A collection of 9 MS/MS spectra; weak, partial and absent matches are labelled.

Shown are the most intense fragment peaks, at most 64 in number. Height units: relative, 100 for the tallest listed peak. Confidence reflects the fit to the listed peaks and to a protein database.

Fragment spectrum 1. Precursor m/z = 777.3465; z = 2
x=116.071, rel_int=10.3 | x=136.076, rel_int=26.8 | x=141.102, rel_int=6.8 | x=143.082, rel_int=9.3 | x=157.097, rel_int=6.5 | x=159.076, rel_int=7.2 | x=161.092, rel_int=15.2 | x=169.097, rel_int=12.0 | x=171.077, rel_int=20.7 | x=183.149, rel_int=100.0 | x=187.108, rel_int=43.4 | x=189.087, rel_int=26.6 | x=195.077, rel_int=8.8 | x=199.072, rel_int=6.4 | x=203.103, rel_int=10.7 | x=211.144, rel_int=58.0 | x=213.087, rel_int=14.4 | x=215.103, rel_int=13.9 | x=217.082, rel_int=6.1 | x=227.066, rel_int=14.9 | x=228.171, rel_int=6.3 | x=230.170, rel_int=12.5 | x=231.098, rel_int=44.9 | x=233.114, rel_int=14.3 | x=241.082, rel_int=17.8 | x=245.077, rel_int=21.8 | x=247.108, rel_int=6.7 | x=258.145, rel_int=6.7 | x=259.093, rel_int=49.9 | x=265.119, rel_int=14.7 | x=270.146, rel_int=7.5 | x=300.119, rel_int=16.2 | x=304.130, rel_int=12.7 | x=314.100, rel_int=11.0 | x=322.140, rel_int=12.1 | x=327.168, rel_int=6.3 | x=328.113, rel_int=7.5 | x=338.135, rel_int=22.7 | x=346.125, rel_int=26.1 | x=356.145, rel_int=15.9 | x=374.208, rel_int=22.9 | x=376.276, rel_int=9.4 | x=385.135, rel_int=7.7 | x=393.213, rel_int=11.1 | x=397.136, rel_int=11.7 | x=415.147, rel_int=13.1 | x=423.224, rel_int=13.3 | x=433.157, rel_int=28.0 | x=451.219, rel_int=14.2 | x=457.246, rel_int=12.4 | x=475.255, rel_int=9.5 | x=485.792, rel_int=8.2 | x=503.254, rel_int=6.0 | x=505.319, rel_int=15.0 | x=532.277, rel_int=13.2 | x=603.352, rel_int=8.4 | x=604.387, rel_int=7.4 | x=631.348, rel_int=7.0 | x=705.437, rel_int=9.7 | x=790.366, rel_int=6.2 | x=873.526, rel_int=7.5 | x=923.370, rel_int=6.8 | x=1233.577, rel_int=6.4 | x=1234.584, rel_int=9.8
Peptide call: EEPIYTGVSTEDVD
Match confidence: 75%
Assigned peaks: 259.093 = b2, 231.098 = a2, 433.157 = internal-STED, 136.076 = imm. Y, 346.125 = internal-TED, 374.208 = internal-PIY, 338.135 = b3-H2O, 241.082 = b2-H2O, 356.145 = b3, 233.114 = y2, 451.219 = b4-H2O, 215.103 = y2-H2O, 532.277 = internal-PIYTG, 304.130 = internal-YTG-H2O, 322.140 = internal-YTG, 475.255 = internal-PIYT, 328.113 = internal-TED-H2O, 631.348 = internal-PIYTGV, 258.145 = internal-TGV, 790.366 = b7, 503.254 = internal-EPIY

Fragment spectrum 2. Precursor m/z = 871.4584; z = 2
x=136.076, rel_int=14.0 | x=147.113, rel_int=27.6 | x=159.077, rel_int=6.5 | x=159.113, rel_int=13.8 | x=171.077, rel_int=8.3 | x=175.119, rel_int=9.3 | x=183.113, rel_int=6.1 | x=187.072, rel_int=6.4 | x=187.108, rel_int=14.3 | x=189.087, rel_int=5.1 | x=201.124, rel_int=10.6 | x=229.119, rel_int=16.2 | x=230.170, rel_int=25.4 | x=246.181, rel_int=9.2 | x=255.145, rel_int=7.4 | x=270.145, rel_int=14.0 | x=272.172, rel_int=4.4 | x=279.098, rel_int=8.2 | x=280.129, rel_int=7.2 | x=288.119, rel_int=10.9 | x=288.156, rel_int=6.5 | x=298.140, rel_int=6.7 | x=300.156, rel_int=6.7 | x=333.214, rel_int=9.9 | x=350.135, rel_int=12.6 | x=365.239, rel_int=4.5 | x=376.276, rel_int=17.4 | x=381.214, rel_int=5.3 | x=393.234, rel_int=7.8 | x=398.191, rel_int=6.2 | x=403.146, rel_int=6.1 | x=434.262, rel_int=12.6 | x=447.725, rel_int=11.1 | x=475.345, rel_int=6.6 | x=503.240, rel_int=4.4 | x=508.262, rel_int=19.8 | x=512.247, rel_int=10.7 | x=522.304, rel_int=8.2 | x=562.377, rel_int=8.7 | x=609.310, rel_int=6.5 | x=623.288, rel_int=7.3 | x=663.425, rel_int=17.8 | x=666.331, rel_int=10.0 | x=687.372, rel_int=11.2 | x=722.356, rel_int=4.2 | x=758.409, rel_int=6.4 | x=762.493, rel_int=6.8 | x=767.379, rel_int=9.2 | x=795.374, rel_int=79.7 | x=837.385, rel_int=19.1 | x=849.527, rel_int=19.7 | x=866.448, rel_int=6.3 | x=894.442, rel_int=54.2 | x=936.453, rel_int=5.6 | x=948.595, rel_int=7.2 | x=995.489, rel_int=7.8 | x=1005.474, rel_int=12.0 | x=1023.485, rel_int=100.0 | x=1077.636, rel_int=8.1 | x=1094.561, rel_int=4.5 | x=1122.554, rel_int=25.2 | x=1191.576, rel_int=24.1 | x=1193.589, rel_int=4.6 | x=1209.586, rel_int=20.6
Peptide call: YDTGEVEVSVTSVK[TMT6plex]
Match confidence: 90%
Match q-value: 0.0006
Residues the ladder does not order: Y1-D2, T3-V6
Assigned peaks: 230.170 = cleaved tag, 849.527 = y6, 663.425 = y4, 376.276 = y1, 136.076 = imm. Y, 562.377 = y3, 279.098 = b2, 1077.636 = y8, 948.595 = y7, 762.493 = y5, 475.345 = y2

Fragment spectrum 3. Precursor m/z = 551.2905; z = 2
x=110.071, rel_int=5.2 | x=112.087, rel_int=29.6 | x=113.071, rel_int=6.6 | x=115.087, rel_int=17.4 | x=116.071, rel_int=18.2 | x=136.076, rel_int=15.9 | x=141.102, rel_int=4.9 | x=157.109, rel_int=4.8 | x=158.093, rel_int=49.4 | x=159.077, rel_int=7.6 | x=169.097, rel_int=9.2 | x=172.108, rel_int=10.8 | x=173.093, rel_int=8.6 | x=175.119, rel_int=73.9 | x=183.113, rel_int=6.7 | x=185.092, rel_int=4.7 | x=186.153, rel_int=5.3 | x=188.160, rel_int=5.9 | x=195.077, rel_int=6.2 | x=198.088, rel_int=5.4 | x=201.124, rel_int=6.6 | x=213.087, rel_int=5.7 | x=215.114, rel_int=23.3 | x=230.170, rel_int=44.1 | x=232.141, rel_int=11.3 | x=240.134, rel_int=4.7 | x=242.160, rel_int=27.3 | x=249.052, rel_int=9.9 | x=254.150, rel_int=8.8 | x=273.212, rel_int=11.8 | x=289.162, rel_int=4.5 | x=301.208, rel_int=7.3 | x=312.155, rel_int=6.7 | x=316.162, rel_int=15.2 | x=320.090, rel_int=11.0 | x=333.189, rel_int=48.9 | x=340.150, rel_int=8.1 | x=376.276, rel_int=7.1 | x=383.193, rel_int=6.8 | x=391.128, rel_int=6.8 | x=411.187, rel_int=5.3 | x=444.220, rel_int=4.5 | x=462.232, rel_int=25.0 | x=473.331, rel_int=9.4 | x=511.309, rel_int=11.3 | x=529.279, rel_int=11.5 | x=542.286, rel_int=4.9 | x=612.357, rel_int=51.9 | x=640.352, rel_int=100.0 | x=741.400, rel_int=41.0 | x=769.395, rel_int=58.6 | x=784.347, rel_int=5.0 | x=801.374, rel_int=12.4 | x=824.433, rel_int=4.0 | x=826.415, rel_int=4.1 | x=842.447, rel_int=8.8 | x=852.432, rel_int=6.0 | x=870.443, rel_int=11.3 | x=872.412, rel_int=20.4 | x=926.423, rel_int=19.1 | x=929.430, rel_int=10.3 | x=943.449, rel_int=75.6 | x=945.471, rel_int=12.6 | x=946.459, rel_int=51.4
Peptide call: [TMT6plex]-AD[Dehydrated]LEETGR
Match confidence: 85%
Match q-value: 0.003
Residues the ladder does not order: D2-L3
Assigned peaks: 640.352 = b4, 175.119 = y1, 769.395 = b5, 612.357 = a4, 158.093 = y1-NH3, 333.189 = y3, 230.170 = cleaved tag, 741.400 = a5, 112.087 = imm. R-NH3, 462.232 = y4, 215.114 = y2-NH3, 316.162 = y3-NH3, 801.374 = y7, 273.212 = a1, 232.141 = y2, 511.309 = b3, 870.443 = b6, 842.447 = a6, 340.150 = internal-D[Dehydrated]LE, 159.077 = internal-TG, 301.208 = b1, 852.432 = b6-H2O, 784.347 = y7-NH3, 542.286 = parent-H2O²⁺, 157.109 = y1-H2O, 444.220 = y4-H2O

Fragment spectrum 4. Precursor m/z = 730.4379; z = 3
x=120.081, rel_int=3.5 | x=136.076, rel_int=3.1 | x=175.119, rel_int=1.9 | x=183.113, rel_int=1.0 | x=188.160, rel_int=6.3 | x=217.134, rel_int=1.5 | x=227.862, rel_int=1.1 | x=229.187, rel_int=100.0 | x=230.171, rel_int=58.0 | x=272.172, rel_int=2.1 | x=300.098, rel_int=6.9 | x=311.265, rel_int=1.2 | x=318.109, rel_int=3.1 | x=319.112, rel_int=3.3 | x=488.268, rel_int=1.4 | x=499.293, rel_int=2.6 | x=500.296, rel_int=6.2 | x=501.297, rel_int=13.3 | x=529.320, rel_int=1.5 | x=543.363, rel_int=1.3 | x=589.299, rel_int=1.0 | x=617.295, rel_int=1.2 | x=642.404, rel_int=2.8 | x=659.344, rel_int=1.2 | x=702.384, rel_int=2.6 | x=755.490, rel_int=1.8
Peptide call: [TMT6plex]-DIALLLLPFFSADGIVVR picked at isotope +1
Match confidence: 75%
Assigned peaks: 230.171 = cleaved tag, 120.081 = imm. F, 642.404 = b4, 175.119 = y1, 755.490 = b5, 529.320 = b3, 543.363 = y5

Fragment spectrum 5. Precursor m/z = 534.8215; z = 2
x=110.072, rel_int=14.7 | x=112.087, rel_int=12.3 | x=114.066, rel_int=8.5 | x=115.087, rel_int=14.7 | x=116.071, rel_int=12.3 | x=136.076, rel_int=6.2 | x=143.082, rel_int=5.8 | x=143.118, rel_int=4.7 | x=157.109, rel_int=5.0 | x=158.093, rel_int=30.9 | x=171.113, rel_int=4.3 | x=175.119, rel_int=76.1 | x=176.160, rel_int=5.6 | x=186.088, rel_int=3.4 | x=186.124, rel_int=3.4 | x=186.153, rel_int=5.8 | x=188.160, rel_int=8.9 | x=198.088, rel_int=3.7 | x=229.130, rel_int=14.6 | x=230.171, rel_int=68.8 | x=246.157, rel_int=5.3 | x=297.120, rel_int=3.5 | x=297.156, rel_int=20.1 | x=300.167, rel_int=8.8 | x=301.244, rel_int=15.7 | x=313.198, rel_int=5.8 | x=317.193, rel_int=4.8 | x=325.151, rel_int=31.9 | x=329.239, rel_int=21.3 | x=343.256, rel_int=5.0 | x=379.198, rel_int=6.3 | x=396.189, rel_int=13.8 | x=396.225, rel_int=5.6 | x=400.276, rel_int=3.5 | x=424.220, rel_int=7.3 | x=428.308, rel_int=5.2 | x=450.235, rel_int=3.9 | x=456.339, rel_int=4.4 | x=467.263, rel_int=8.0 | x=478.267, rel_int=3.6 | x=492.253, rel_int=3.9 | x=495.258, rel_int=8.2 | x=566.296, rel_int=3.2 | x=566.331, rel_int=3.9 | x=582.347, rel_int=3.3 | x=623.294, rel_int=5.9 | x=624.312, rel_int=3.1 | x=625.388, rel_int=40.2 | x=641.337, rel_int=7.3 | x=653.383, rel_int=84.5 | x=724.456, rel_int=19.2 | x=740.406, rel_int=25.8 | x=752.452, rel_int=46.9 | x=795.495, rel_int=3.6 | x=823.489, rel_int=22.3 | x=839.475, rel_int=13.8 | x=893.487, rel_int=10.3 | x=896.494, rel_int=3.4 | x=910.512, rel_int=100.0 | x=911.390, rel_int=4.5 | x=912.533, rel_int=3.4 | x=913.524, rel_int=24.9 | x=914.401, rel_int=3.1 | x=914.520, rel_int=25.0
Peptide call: [TMT6plex]-VVD[Dehydrated]GAVAAR
Match confidence: 85%
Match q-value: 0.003
Residues the ladder does not order: D3-G4
Assigned peaks: 653.383 = b5, 175.119 = y1, 230.171 = cleaved tag, 752.452 = b6, 625.388 = a5, 325.151 = internal-VD[Dehydrated]GA, 158.093 = y1-NH3, 740.406 = y8, 823.489 = b7, 329.239 = b1, 724.456 = a6, 301.244 = a1, 229.130 = y2-NH3, 112.087 = imm. R-NH3, 300.167 = y3-NH3, 641.337 = y7, 246.157 = y2, 428.308 = b2, 157.109 = y1-H2O, 317.193 = y3, 795.495 = a7, 582.347 = b4, 624.312 = y7-NH3

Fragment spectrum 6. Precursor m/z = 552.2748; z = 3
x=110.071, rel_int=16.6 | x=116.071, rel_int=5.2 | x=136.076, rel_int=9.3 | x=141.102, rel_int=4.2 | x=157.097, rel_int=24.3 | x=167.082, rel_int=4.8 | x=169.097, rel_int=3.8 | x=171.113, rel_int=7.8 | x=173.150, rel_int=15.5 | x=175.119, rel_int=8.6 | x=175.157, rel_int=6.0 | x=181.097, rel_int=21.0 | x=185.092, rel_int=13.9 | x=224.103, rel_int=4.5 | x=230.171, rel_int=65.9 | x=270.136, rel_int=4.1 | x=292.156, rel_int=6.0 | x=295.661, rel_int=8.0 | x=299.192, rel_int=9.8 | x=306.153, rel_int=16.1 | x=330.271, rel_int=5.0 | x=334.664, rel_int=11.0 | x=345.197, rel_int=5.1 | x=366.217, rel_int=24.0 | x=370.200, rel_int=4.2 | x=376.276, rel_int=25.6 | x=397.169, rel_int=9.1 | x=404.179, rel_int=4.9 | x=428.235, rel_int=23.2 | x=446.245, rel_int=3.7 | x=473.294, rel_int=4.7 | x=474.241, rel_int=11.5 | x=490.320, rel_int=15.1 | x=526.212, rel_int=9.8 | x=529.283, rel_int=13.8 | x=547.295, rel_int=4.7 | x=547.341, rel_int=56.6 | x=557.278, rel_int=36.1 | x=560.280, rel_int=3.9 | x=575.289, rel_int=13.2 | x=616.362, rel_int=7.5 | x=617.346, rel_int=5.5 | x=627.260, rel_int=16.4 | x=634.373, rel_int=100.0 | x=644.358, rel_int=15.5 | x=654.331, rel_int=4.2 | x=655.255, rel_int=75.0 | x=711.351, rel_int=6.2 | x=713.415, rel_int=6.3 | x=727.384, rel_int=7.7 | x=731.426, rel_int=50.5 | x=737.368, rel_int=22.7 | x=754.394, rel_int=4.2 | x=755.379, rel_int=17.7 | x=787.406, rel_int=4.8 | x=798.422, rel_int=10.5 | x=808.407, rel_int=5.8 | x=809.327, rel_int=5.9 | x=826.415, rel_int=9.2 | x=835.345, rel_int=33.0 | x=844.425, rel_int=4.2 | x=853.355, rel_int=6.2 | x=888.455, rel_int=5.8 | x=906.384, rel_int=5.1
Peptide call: [TMT6plex]-S[Phospho]EEPTAPSGNK[TMT6plex]
Match confidence: 99%
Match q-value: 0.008
Residues the ladder does not order: P4-T5
Assigned peaks: 634.373 = y4, 655.255 = b3, 230.171 = cleaved tag, 547.341 = y3, 731.426 = y5, 557.278 = b3-H3PO4, 835.345 = b5-H2O, 376.276 = y1, 157.097 = internal-PS-CO, 366.217 = y5²⁺, 428.235 = b2-H3PO4, 755.379 = b5-H3PO4, 627.260 = a3, 490.320 = y2, 185.092 = internal-PS, 526.212 = b2, 826.415 = b6-H3PO4, 397.169 = b1, 616.362 = y4-H2O, 713.415 = y5-H2O, 853.355 = b5, 617.346 = y4-NH3, 906.384 = b6-H2O, 167.082 = internal-PS-H2O, 473.294 = y2-NH3, 141.102 = internal-AP-CO, 654.331 = b4-H3PO4, 169.097 = internal-AP

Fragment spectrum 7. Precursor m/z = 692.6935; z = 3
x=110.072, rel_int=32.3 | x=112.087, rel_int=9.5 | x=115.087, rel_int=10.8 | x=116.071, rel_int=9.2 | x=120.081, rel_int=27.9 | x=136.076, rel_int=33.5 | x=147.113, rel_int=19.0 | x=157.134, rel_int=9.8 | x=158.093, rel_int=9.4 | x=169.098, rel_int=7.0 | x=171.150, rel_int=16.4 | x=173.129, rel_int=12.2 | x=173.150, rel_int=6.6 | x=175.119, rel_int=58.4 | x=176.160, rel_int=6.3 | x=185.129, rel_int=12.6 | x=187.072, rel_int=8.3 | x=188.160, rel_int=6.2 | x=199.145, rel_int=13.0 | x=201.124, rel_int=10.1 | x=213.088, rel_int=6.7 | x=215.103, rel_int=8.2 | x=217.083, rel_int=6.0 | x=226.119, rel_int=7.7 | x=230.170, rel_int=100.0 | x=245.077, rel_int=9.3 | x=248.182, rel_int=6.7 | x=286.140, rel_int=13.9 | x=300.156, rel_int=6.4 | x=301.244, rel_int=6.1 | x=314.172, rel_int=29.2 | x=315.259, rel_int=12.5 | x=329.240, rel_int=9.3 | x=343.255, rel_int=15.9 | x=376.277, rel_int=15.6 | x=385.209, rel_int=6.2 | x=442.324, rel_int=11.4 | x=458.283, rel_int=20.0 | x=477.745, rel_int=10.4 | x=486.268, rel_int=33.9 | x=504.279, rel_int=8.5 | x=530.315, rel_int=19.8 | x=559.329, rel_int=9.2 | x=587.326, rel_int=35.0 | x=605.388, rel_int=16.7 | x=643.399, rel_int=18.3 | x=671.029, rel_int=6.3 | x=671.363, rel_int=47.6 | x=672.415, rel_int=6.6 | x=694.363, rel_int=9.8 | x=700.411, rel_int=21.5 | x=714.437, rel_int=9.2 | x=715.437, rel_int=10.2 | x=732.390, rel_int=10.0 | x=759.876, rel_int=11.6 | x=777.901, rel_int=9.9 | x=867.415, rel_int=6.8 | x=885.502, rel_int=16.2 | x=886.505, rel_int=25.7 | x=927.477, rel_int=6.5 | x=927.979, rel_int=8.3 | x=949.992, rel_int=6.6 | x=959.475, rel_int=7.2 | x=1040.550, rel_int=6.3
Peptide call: [TMT6plex]-LDEIPQDM[Oxidation]RVESLER picked at isotope +1
Match confidence: 98%
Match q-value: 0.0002
Residues the ladder does not order: P5-D7, M8-R9, V10-E11, S12-E14
Assigned peaks: 230.170 = cleaved tag, 175.119 = y1, 671.363 = parent-CH4SO³⁺ M+1, 587.326 = b3, 486.268 = y4-H2O, 700.411 = b4, 458.283 = b2, 343.255 = b1, 315.259 = a1, 732.390 = y6, 112.087 = imm. R-NH3, 158.093 = y1-NH3, 559.329 = a3, 504.279 = y4, 672.415 = a4, 671.029 = parent-CH4SO³⁺, 1040.550 = b7

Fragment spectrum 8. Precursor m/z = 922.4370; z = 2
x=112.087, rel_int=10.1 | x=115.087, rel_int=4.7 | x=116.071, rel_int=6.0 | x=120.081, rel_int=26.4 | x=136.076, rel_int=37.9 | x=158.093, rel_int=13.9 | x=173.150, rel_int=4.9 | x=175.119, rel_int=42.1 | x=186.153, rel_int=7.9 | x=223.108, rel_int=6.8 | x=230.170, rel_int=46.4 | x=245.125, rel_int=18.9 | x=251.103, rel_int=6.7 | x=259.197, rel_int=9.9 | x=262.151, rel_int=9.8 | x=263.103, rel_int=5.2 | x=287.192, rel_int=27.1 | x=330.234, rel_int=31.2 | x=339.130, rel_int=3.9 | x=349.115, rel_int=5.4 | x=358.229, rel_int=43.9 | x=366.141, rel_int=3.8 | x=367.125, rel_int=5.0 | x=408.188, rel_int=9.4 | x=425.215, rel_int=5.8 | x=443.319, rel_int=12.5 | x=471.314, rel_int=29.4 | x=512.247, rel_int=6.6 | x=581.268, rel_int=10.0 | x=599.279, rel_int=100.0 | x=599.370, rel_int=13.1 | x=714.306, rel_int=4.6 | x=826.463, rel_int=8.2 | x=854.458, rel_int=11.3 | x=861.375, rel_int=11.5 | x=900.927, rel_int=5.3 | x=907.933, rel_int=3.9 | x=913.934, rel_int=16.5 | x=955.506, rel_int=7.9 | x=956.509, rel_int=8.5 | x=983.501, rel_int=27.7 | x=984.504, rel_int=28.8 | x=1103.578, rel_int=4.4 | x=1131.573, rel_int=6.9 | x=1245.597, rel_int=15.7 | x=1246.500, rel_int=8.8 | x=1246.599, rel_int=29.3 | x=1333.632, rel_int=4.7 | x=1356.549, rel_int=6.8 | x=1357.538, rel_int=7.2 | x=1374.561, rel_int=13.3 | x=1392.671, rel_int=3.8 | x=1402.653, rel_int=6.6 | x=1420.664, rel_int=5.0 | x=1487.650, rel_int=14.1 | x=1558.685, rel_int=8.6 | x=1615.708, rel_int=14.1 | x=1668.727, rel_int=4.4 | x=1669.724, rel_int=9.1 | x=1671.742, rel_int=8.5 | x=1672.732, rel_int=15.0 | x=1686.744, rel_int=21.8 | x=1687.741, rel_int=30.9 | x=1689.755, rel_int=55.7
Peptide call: [TMT6plex]-GALQD[Dehydrated]GTEFDSSYSR
Match confidence: 70%
Competing matches: [TMT6plex]-GALQDGT[Dehydrated]EFDSSYSR (prob. 15%)
Assigned peaks (best match): 599.279 = y5, 230.170 = cleaved tag, 358.229 = b2, 175.119 = y1, 136.076 = imm. Y, 330.234 = a2, 471.314 = b3, 984.504 = b8 M+1, 983.501 = b8, 287.192 = b1, 120.081 = imm. F, 245.125 = y2-NH3, 1245.597 = b10, 158.093 = y1-NH3, 599.370 = b4, 443.319 = a3, 861.375 = y7, 854.458 = b7, 112.087 = imm. R-NH3, 581.268 = y5-H2O, 259.197 = a1, 262.151 = y2, 408.188 = y3-NH3, 956.509 = a8 M+1, 826.463 = a7, 955.506 = a8, 223.108 = internal-SY-CO, 251.103 = internal-SY, 512.247 = y4, 425.215 = y3, 263.103 = internal-FD, 714.306 = y6

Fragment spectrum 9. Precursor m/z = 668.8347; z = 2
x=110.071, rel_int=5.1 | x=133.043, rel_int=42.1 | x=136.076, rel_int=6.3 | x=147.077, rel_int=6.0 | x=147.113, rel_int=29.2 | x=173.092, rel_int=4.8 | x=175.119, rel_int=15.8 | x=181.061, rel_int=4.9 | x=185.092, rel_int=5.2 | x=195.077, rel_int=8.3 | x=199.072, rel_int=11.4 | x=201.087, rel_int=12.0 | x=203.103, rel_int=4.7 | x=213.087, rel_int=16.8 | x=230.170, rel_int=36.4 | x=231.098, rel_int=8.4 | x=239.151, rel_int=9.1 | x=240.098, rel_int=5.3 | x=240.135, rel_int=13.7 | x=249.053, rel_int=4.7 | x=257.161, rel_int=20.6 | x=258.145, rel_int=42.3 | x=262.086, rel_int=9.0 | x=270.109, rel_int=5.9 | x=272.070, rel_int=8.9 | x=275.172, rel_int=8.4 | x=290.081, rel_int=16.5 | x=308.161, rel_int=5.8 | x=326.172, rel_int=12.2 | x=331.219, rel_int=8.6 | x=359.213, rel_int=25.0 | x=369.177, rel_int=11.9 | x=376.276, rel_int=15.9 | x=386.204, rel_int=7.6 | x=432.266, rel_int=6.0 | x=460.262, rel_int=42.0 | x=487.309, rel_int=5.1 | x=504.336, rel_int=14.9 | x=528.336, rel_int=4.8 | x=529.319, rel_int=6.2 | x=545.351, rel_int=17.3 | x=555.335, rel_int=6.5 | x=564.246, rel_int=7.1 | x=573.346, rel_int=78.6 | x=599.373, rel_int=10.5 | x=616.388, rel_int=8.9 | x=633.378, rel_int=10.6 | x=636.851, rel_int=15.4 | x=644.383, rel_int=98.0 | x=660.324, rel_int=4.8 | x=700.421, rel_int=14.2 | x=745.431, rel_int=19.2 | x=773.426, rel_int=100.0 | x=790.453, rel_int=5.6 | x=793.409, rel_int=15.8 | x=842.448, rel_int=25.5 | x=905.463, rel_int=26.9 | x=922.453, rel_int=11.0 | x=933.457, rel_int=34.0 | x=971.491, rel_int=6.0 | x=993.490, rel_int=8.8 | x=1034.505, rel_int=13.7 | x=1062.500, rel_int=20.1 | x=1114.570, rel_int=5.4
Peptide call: ETLAEC[Carbamidomethyl]EQK[TMT6plex]
Match confidence: 90%
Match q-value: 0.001
Residues the ladder does not order: E1-T2
Assigned peaks: 133.043 = imm. C(cam), 230.170 = cleaved tag, 213.087 = b2-H2O, 376.276 = y1, 793.409 = y4, 504.336 = y2, 326.172 = b3-H2O, 922.453 = y5, 633.378 = y3, 993.490 = y6, 231.098 = b2, 487.309 = y2-NH3, 660.324 = parent-NH3²⁺, 203.103 = a2

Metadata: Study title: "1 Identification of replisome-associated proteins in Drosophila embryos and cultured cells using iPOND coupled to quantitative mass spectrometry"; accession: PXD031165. The origin of the sample is Drosophila melanogaster. Experimental condition: extract: iPOND streptavidin pull-down of EdU-labelled nascent chromatin; multiplexed conditions: EdU pulse and thymidine chase replicates. The protease here was trypsin. Fragmentation method: HCD.